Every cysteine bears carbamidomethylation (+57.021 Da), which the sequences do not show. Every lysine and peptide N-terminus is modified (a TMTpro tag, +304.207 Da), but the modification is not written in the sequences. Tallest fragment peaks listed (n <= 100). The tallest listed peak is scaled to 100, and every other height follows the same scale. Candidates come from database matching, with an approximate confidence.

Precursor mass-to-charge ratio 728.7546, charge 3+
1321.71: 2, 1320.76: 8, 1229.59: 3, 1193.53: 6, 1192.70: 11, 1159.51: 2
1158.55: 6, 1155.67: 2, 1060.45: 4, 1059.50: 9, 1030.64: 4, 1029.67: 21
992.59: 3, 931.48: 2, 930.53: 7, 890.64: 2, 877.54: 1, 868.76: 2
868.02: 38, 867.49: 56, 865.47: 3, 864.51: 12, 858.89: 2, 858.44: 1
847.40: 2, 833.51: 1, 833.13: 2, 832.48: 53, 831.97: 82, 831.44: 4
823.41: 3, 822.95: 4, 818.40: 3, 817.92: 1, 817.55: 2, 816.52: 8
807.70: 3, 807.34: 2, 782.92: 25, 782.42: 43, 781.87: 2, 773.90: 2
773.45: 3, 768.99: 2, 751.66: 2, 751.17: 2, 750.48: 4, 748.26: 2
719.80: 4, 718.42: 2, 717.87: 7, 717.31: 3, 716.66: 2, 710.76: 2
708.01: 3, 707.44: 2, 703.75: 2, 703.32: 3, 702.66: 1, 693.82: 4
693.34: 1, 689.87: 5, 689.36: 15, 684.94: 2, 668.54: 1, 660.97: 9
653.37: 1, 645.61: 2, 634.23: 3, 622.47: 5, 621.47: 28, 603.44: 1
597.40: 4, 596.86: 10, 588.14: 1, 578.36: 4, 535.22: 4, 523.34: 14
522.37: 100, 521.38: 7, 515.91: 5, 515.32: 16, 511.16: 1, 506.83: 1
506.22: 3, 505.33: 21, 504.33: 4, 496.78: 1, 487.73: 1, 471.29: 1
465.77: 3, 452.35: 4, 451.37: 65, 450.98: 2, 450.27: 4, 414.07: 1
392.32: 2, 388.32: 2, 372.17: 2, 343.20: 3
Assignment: SIPTLNVYQGGEVAK
Match confidence: 99%
Modified residues: only the fixed ones
Share of listed intensity explained: 68%
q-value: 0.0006
Organism: Streptomyces formicae
Neutral mass: 2183.242 Da
Specificity: one end was not made by the enzyme
Stretches of unproven order: S1-I2, P3-L5
Interpreted peaks: {"y1": 451.37, "y2": 522.37, "y3": 621.47, "y4": 750.48, "y6": 864.51, "y7": 992.59, "y8": 1155.67, "y8++": 578.36, "b2": 505.33, "b5": 816.52, "b6": 930.53, "b7": 1029.67, "b7++": 515.32, "b8": 1192.70, "b8++": 596.86, "b9": 1320.76, "b9++": 660.97, "b10++": 689.36, "b11++": 717.87, "b12++": 782.42, "b13++": 831.97, "b14++": 867.49, "y2-H2O": 504.33, "b12-H2O++": 773.45, "y1 M+1": 452.35, "b2 M+1": 506.22, "y2 M+1": 523.34, "y3 M+1": 622.47, "b5 M+1": 817.55, "y6 M+1": 865.47, "b6 M+1": 931.48, "b7 M+1": 1030.64, "b8 M+1": 1193.53, "b9 M+1": 1321.71}

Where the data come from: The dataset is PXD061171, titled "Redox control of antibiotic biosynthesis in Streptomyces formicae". The material is from Streptomyces formicae. Conditions of this sample: material: whole-cell biomass; medium: SFM agar; time: 5 days growth. Cleaved with trypsin. The mass spectrometer used was Orbitrap Eclipse, with CID as the fragmentation method. Fragment m/z values are accurate only to about 0.5.